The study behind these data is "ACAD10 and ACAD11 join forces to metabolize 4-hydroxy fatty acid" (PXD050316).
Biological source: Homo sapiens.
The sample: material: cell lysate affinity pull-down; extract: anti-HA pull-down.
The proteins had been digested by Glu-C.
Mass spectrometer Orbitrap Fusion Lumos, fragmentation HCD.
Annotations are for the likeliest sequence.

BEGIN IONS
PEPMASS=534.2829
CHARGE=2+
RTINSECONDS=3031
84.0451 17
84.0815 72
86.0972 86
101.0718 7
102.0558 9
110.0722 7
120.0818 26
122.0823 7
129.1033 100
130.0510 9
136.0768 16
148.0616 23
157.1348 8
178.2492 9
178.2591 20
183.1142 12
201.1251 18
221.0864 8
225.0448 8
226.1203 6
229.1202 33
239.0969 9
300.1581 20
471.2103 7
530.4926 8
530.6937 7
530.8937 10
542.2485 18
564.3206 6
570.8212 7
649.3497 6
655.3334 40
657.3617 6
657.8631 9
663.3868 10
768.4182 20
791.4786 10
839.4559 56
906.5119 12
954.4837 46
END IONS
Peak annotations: {"86.0972": "L/I immonium", "839.4559": "y8", "954.4837": "y9", "655.3334": "y6", "229.1202": "b2", "768.4182": "y7", "300.1581": "b3", "542.2485": "y5", "201.1251": "a2", "471.2103": "y4"}
Peptide: LDALLASLTE with a sodium ion in place of a proton (+21.982 Da) (unlocalised), fairly high
Observed mass: 1066.551 Da